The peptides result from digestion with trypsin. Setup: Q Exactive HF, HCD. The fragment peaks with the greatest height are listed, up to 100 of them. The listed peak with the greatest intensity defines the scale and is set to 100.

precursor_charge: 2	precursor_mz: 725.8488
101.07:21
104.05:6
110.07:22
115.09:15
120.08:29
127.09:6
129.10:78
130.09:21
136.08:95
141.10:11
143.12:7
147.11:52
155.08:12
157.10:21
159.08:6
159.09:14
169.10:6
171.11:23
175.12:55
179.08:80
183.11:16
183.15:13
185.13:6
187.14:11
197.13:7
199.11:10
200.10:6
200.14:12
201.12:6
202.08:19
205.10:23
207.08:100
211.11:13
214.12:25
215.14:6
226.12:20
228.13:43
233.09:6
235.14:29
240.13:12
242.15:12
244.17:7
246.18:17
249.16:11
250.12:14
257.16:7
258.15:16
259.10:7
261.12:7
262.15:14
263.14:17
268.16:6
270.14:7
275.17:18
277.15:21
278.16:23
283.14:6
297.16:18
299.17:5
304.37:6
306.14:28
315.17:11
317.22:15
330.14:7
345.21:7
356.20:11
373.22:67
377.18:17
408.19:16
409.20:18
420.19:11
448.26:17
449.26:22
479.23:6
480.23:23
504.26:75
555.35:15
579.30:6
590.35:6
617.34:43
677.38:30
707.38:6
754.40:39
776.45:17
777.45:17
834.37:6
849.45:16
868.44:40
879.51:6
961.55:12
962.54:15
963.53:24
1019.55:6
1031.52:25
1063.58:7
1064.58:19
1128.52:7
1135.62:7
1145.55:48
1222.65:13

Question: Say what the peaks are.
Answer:
y1+ +R: 175.12
y3+ +PT: 373.22
y4+ +M: 504.26
y5+ +I: 617.34
y6+ +H: 754.40
y7+ +N: 868.44
y8+ +Y: 1031.52
y9+ +N: 1145.55
b1+ +(carb)-Y: 207.08
b2+ +V: 306.14
b3+ +N: 420.19
y3-NH3+: 356.20
y9-NH3+: 1128.52
a1+: 179.08
int(VNY): 377.18
Imm-M: 104.05
Imm-H: 110.07
Imm-Y: 136.08

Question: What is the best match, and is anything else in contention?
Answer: (carb)-YVNYNHIMPTR
Assignment confidence: probable, 90%

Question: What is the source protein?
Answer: 60S ribosomal protein L27 (PCOR1329_LOCUS22137, A0ABN9RQH0, Prorocentrum cordatum), residues 74 to 84.

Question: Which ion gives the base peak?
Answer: Identity of m/z 207.08: b1+ - the first residue (Y), charge 1+.

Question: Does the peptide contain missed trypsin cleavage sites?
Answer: Zero.